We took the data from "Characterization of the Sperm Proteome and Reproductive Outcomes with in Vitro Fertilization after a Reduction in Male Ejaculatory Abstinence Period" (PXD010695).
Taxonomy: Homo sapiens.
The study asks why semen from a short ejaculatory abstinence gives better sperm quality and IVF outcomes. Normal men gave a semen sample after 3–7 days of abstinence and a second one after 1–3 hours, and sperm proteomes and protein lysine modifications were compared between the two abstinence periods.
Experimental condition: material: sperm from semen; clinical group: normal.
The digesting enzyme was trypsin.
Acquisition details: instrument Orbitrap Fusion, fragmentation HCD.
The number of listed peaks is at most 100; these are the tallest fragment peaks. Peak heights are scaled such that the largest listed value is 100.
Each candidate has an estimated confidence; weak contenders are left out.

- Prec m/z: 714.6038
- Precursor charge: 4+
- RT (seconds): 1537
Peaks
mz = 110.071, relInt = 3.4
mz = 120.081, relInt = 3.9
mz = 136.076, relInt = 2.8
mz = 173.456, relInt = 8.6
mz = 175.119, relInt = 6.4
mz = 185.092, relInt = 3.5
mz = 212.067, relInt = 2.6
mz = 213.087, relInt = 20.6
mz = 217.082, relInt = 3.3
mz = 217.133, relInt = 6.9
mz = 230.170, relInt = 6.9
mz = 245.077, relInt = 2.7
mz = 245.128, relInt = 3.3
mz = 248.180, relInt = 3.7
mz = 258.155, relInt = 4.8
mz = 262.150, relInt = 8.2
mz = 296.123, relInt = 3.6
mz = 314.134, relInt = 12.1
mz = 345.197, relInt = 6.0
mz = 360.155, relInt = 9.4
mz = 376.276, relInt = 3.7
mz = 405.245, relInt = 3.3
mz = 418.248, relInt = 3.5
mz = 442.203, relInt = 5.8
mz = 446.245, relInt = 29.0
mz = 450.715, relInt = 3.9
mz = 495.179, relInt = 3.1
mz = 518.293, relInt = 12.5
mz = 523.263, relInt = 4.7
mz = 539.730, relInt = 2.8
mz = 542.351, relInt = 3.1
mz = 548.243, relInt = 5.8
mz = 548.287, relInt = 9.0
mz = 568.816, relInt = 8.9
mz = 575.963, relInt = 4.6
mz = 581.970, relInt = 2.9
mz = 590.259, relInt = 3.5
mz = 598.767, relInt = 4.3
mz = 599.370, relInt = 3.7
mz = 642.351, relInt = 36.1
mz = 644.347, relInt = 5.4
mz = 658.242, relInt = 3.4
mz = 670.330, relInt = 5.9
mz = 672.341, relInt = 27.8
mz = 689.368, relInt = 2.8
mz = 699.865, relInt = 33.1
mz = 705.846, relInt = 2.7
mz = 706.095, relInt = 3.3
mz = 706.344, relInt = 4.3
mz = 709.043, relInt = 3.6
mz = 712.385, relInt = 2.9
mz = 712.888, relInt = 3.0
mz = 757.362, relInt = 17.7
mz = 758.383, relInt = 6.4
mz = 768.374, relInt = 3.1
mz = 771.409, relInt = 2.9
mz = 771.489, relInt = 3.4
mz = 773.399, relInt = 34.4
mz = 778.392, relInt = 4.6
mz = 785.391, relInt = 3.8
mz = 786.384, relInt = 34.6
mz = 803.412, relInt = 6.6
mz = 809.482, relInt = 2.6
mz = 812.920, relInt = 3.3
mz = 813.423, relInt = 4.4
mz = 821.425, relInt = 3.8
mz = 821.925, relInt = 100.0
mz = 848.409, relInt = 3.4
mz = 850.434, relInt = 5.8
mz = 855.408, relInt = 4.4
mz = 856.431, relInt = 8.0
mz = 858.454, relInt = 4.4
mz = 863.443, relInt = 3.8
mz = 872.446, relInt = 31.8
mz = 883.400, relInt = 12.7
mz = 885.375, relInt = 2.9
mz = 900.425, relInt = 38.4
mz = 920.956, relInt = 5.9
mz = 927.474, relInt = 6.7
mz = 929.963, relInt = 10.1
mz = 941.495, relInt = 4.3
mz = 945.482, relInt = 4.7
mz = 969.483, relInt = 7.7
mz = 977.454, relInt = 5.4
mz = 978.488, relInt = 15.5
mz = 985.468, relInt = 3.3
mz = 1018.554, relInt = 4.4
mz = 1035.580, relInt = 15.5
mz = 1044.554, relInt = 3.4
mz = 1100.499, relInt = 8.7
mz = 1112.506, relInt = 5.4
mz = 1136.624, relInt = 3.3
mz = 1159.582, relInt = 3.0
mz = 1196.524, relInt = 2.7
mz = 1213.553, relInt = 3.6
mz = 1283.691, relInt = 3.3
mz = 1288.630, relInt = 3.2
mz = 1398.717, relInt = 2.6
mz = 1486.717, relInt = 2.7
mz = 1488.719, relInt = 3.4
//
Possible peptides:
  [+229.1629]-DTPENNPDTPFDFTPENYK[+229.1629]R: 99%
Elemental formula: C121[13C]8H189N29[15N]2O42; Calculated mass: 2854.3815 Da; Bond coverage: 15 of 19; Protein match: NADH dehydrogenase [ubiquinone] flavoprotein 2, mitochondrial (NDUFV2, P19404); Position in protein: 43-62; Taxon: Homo sapiens; Measured neutral mass: 2854.386 Da
Peak identities: 821.925: y11^2, 900.425: b6, 642.351: y8^2, 786.384: b5, 773.399: y10^2, 699.865: y9^2, 872.446: y12^2, 446.245: b2, 672.341: b4, 213.087: internal PD, 978.488: y14^2, 1035.580: y6, 883.400: b6-17, 518.293: y6^2, 314.134: internal PDT, 929.963: y13^2, 360.155: internal PFD, 548.287: y11^3, 568.816: y7^2, 969.483: y14-18^2, 230.170: whole tag, 217.133: internal PF-28, 175.119: y1, 345.197: b1, 920.956: y13-18^2, 1112.506: b8, 644.347: a4, 1018.554: y6-17, 813.423: y11-18^2 isotope, 120.081: imm(F), 863.443: y12-18^2, 1213.553: b9, 296.123: internal PDT-18, 418.248: a2, 185.092: internal PD-28, 245.128: internal PF, 1136.624: y7, 405.245: y4^2, 217.082: internal DT, 812.920: y11-18^2, 1283.691: y8, 768.374: b5-18, 581.970: y12^3, 136.076: imm(Y), 1196.524: b9-17, 809.482: y4, 1398.717: y9